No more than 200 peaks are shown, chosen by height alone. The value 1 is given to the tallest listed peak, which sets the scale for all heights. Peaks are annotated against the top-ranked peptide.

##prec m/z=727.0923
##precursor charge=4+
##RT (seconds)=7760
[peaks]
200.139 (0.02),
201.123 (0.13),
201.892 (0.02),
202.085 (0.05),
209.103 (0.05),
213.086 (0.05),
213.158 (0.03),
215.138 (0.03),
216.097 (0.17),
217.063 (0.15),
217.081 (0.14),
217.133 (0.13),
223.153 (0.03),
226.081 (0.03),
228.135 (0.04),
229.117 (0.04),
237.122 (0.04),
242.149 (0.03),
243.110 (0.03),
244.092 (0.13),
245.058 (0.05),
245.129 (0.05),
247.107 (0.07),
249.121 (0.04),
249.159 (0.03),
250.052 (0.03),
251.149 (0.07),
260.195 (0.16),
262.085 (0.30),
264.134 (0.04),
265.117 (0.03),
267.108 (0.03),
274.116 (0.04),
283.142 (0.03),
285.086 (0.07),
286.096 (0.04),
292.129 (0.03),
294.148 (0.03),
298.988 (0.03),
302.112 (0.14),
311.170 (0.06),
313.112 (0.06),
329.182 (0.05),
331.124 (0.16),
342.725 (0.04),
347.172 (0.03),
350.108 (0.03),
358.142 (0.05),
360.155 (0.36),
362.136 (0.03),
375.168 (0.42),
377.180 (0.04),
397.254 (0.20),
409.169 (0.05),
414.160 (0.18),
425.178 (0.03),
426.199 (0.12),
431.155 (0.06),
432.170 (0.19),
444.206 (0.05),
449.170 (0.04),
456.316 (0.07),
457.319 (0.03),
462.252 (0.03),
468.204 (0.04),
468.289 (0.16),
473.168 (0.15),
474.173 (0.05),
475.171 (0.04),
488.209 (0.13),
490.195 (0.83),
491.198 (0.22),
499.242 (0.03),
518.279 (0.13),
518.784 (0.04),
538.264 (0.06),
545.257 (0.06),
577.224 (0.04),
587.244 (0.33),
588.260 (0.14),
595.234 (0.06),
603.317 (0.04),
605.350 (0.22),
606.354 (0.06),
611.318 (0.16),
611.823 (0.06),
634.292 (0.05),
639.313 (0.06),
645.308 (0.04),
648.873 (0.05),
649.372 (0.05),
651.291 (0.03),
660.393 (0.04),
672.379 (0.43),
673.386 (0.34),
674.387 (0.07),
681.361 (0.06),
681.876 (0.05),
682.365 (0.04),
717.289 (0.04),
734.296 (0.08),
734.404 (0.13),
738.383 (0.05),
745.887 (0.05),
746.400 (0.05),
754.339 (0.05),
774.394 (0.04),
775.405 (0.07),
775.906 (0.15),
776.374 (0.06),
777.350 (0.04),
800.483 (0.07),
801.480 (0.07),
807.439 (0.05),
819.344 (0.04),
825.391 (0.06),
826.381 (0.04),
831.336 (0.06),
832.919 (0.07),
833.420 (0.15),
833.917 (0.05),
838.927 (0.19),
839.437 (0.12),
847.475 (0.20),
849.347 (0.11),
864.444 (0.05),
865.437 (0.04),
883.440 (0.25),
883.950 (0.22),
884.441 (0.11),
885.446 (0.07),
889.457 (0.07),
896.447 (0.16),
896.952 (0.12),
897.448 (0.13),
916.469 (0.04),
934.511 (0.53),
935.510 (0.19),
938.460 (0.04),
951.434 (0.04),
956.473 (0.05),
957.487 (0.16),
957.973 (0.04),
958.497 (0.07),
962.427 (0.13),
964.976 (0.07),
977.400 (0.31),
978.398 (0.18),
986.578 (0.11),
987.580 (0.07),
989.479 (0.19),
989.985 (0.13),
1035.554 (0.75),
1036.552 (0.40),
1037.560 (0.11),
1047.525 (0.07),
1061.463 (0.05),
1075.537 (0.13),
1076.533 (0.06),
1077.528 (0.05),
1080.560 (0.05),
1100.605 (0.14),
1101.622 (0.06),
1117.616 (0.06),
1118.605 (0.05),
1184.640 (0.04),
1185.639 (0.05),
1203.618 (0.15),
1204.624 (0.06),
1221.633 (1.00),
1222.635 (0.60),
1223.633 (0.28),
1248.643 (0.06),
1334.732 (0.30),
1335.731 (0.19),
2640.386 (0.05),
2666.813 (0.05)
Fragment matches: 200.139 (internal NL-28) | 201.123 (internal SL) | 209.103 (internal HA) | 213.086 (internal DP) | 216.097 (internal SQ) | 217.081 (internal TD) | 217.133 (internal PF-28) | 223.153 (internal HL-28) | 228.135 (internal NL) | 229.117 (internal LD) | 237.122 (internal YT-28) | 242.149 (internal QI) | 244.092 (internal DQ) | 245.058 (b2-17) | 245.129 (internal PF) | 247.107 (internal YT-18) | 251.149 (internal HL) | 260.195 (y2) | 262.085 (b2) | 264.134 (internal QY-28) | 265.117 (internal YT) | 267.108 (internal EH) | 292.129 (internal QY) | 311.170 (b3-64) | 313.112 (internal DSQ-18) | 329.182 (internal SQI) | 331.124 (internal DSQ) | 347.172 (a3) | 358.142 (b3-17) | 360.155 (internal DPF) | 375.168 (b3) | 397.254 (y3) | 426.199 (b4-64) | 432.170 (internal TDSQ) | 444.206 (internal DSQI) | 468.289 (y4) | 473.168 (b4-17) | 474.173 (b4-17 iso1) | 488.209 (internal PFDQ) | 490.195 (b4) | 491.198 (b4 iso1) | 518.279 (y9(2+)) | 518.784 (y9(2+) iso1) | 587.244 (b5) | 605.350 (y5) | 606.354 (y5 iso1) | 611.318 (y10(2+)) | 611.823 (y10(2+) iso1) | 717.289 (b6-17) | 775.405 (y13(2+)) | 831.336 (b7-18) | 832.919 (y14(2+)) | 847.475 (y7) | 849.347 (b7) | 883.440 (y15(2+)) | 934.511 (y8) | 935.510 (y8 iso1) | 964.976 (y16(2+)) | 977.400 (b8) | 978.398 (b8 iso1) | 1035.554 (y9) | 1036.552 (y9 iso1) | 1037.560 (y9 iso2) | 1203.618 (y10-18) | 1204.624 (y10-18 iso1) | 1221.633 (y10) | 1222.635 (y10 iso1) | 1223.633 (y10 iso2) | 1334.732 (y11) | 1335.731 (y11 iso1)
Hits: {"M[+15.9949]NLDPFDQYTDSQIWTSLEHAHLK": "near certain, 99%"}
Modified residues: oxidation on M1 | Chemical formula: C129H189N33O42S | Calculated monoisotopic mass: 2904.3389 Da | Explained intensity: 61% | Bonds covered: 18 of 23 | Neutral mass: 2904.340 Da | Order taken from the database: M1-N2, F6-D7, S12-Q13, L18-E19, L23-K24

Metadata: Species: Mytilus edulis. Sample conditions: material: digestive gland mitochondria; extract: phosphoprotein enrichment; treatment: hypoxia-reoxygenation (10 min anoxia, 15 min reoxygenation). Protein cleavage by trypsin. Acquisition was done on Q Exactive.